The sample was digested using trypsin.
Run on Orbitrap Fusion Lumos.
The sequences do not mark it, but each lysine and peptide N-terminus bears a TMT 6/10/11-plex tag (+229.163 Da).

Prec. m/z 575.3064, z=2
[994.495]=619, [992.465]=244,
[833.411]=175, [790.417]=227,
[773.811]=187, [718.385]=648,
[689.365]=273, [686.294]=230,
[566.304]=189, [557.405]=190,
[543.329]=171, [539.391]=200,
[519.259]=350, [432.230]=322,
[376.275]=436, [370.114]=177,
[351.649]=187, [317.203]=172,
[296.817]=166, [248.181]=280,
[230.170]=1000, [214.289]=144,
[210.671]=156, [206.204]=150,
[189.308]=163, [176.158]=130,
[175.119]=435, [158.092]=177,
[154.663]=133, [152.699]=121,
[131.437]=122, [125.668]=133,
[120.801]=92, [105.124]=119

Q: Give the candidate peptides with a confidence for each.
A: SDSLGTQGR (0.99)

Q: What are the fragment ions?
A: y1+ at 175.119; y7+ at 718.385; y8+ at 833.411; b1+ at 317.203; b2+ at 432.230; b3+ at 519.259; b5+ at 689.365; b6+ at 790.417; y1-NH3+ at 158.092; precursor-H2O++ at 566.304; cleaved tag at 230.170